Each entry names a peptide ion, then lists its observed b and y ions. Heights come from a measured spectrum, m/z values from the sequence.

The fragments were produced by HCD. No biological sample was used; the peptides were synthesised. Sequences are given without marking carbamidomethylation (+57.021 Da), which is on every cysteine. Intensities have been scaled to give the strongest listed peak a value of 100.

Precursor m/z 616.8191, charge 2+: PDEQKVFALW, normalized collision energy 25
205.0972 100 y1
213.0870 22 b2
318.1812 55 y2
342.1296 12 b3
389.2183 7 y3
422.7136 2 b7++
458.2322 18 b8++
470.1881 20 b4
514.7742 63 b9++
536.2867 11 y4
598.2831 14 b5
635.3552 4 y5
697.3515 25 b6
763.4501 10 y6
844.4199 22 b7
891.5087 9 y7
915.4570 59 b8
1020.5513 19 y8
1028.5411 98 b9
1135.5782 18 y9

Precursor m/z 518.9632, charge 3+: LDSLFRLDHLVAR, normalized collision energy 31
175.1190 15 y1
229.1183 16 b2
246.1561 2 y2
298.1874 7 y5++
316.1503 4 b3
345.2245 13 y3
458.3085 13 y4
490.2934 3 y8++
549.2905 10 b9++
563.8276 25 y9++
595.3674 12 y5
605.8326 2 b10++
620.3697 12 y10++
655.3668 9 b11++
663.8857 100 y11++
710.3944 2 y6
721.3992 95 y12++
732.4039 7 b6
960.5149 6 b8
1097.5739 3 b9

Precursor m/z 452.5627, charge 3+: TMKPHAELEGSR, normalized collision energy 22
175.1190 1 y1
233.0954 11 b2
281.1532 3 y5++
298.1547 10 b5++
319.1725 13 y3
333.6732 12 b6++
381.1931 7 y7++
398.1945 27 b7++
448.2150 23 y4
449.7225 13 y8++
454.7366 14 b8++
498.2489 35 y9++
519.2579 7 b9++
561.2991 26 y5
562.2964 100 y10++
595.3021 10 b5
627.8166 19 y11++
666.3392 2 b6
690.3417 15 y6
761.3788 10 y7
795.3818 2 b7
898.4377 4 y8
995.4905 2 y9

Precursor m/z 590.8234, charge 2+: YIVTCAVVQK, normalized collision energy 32
147.1128 7 y1
275.1714 17 y2
277.1547 86 b2
352.6916 3 y6++
374.2398 34 y3
376.2231 7 b3
403.2155 6 y7++
452.7497 2 y8++
473.3082 12 y4
477.2708 2 b4
544.3453 14 y5
704.3760 30 y6
708.3385 2 b6
805.4236 68 y7
807.4069 1 b7
904.4921 100 y8
1017.5761 7 y9

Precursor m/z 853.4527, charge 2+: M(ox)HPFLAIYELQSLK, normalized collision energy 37
147.1128 25 y1
260.1969 11 y2
285.1016 100 b2
347.2289 25 y3
382.1544 5 b3
475.2875 16 y4
495.2493 5 b8++
529.2228 11 b4
588.3715 27 y5
642.3068 9 b5
713.3439 16 b6
717.4141 14 y6
826.4280 25 b7
880.4775 27 y7
989.4913 7 b8
993.5615 9 y8
1064.5986 16 y9
1118.5339 11 b9
1177.6827 9 y10
1324.7511 5 y11
1359.6765 9 b11
1421.8038 20 y12

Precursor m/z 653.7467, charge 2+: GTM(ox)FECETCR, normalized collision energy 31
159.0764 4 b2
175.1190 9 y1
306.1118 16 b3
335.1496 10 y2
436.1973 24 y3
453.1802 5 b4
501.1944 3 y7++
565.2399 20 y4
574.7121 15 y8++
582.2228 4 b5
625.2360 1 y9++
725.2705 78 y5
854.3131 72 y6
1001.3815 100 y7
1148.4169 8 y8

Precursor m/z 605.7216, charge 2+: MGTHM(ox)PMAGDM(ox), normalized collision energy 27
166.0532 100 y1
189.0692 3 b2
281.0802 35 y2
338.1017 39 y3
401.6559 2 b7++
409.1388 34 y4
427.1758 9 b4
437.1744 2 b8++
523.1986 24 b10++
540.2014 5 y10++
574.2112 58 b5
637.2320 20 y6
671.2640 3 b6
784.2674 5 y7
802.3044 33 b7
873.3416 51 b8
930.3630 16 b9
1045.3900 41 b10
1079.3955 4 y10

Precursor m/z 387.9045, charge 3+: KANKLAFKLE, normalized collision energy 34
148.0604 100 y1
200.1394 8 b2
261.1445 25 y2
278.1843 8 b5++
314.1823 38 b3
389.2395 75 y3
424.7657 8 y7++
442.2773 63 b4
451.2845 4 b8++
481.7871 4 y8++
517.3057 12 y9++
536.3079 38 y4
555.3613 8 b5
607.3450 42 y5
720.4291 8 y6
773.4669 8 b7

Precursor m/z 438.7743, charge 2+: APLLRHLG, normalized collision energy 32
169.0972 22 b2
189.1234 12 y2
282.1812 5 b3
298.1874 1 y5++
326.1823 10 y3
344.7163 8 b6++
354.7294 6 y6++
401.2583 2 b7++
403.2558 99 y7++
482.2834 20 y4
551.3664 10 b5
595.3674 77 y5
688.4253 19 b6
708.4515 100 y6
805.5043 25 y7